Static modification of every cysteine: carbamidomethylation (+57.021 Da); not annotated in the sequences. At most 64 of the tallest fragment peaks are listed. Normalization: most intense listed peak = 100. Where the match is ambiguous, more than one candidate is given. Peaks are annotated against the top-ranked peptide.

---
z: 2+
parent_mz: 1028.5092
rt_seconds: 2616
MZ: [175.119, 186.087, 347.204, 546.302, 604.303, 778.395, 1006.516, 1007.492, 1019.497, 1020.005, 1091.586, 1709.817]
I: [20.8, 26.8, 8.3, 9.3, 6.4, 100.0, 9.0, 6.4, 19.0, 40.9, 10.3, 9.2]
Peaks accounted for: 175.119 [y1 +R] | 347.204 [y3 +TA] | 604.303 [y5 +QE] | 1091.586 [y9] | 546.302 [y9++] | 778.395 [y13++] | 186.087 [b2 +GQ] | 1709.817 [b15] | 1019.497 [p-H2O++] | 1020.005 [p-H2O++ 13C]
Assignment: GQISDATYEAFLRQETAR [90%]
Formula: C88H138N26O31
Theoretical neutral mass: 2055.0021 Da
Cleavages seen: 6 of 17
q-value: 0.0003
Protein: 5-methyltetrahydropteroyltriglutamate--homocysteine methyltransferase (metE, Q9AAW1)
Protein's organism: Caulobacter vibrioides
Observed mass: 2055.004 Da

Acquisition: Species: Caulobacter vibrioides. Experimental condition: strain: NA1000 derivative; material: cells; extract: anti-FLAG co-immunoprecipitation after formaldehyde crosslinking. Peptides were generated by digestion with trypsin. The fragmentation method was HCD, and the measurements were made on Q Exactive Plus.